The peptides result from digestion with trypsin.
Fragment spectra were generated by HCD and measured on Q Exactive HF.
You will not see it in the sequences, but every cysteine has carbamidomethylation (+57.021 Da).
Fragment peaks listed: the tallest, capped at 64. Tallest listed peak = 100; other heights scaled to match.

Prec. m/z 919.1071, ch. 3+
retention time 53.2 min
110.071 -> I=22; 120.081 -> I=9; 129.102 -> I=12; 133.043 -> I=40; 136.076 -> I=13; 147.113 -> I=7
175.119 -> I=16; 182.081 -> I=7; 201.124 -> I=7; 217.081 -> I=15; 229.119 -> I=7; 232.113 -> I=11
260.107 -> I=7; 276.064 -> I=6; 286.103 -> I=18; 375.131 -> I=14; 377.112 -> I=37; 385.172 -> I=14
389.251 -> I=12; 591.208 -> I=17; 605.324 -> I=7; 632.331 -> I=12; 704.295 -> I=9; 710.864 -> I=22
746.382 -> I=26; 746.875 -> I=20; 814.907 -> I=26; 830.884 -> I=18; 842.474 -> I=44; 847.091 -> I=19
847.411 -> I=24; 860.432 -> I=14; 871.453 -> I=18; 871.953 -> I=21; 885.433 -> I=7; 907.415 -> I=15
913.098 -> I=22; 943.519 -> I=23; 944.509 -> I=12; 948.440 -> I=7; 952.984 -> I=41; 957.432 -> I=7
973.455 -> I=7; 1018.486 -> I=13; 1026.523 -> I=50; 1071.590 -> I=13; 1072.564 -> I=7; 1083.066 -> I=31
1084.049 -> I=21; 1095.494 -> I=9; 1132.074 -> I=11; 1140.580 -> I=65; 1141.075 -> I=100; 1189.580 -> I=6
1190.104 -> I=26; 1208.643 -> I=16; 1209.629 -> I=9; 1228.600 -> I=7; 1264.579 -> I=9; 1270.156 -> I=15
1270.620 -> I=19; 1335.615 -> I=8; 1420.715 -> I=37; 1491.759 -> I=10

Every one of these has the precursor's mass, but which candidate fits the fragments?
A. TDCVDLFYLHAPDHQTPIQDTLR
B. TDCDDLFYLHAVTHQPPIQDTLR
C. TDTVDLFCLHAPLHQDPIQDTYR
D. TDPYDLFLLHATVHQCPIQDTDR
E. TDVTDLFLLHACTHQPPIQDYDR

Answer A: TDCVDLFYLHAPDHQTPIQDTLR. Matches (b and y ions) = 25 for A, 8 for B, 2 for C, 2 for D and 2 for E.

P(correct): 99%
Peak annotations: 110.071 is immonium H; 120.081 is immonium F; 133.043 is immonium C(cam); 136.076 is immonium Y; 175.119 is y1; 201.124 is internal DL-CO; 217.081 is b2; 229.119 is internal DL; 232.113 is internal CV-CO; 260.107 is internal CV; 276.064 is internal DC; 375.131 is internal DCV; 377.112 is b3; 389.251 is y3; 591.208 is b5; 632.331 is y5; 704.295 is b6; 710.864 is y12++; 746.382 is y13++; 814.907 is y14++; 842.474 is y7; 847.091 is y21+++; 871.453 is y15++; 871.953 is y15++ isotope; 885.433 is y22+++; 913.098 is precursor-H2O+++; 943.519 is y8; 948.440 is b16-H2O++; 952.984 is y16++; 957.432 is b16++; 1026.523 is y17++; 1071.590 is y9; 1083.066 is y18++; 1132.074 is y19-NH3++; 1140.580 is y19++; 1141.075 is y19++ isotope; 1190.104 is y20++; 1208.643 is y10; 1264.579 is b10; 1335.615 is b11; 1420.715 is y12; 1491.759 is y13